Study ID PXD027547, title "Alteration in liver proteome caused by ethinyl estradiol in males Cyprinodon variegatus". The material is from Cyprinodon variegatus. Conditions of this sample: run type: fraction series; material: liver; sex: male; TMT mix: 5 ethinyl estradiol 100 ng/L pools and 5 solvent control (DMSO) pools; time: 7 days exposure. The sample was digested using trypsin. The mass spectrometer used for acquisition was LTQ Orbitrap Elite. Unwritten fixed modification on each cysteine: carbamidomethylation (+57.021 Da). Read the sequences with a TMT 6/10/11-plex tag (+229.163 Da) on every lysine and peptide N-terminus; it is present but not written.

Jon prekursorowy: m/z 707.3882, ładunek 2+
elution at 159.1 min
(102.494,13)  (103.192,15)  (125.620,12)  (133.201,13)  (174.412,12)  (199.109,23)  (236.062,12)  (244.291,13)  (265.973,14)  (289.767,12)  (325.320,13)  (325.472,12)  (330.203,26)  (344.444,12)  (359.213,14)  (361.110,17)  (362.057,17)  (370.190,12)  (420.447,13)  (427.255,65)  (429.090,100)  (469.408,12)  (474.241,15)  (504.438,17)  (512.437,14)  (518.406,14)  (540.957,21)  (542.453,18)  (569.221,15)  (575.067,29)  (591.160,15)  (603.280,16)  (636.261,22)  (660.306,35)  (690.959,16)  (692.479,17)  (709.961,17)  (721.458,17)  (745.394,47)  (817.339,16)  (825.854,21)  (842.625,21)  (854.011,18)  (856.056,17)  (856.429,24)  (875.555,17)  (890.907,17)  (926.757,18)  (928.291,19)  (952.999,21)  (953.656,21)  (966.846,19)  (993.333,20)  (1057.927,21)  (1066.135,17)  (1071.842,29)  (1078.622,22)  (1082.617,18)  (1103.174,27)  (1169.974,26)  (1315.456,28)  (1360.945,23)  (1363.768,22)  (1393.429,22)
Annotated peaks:
330.203  y3+ +PTL
427.255  y4+ +P
359.213  b1+ +E
474.241  b2+ +D
603.280  b3+ +E
660.306  b4+ +G
856.429  b6-H2O+
Proposed peptide: EDEGITLPPTL [90%]
PTMs: only the fixed ones
Formula: C60[13C]4H105N12[15N]O22
Calculated monoisotopic mass: 1412.7602 Da
Matched intensity: 15%
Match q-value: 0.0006
From protein: Saxitoxin and tetrodotoxin-binding protein 2-like (A0A3Q2C8W8)
Protein positions: 204-214
Taxon: Cyprinodon variegatus
Neutral mass: 1412.762 Da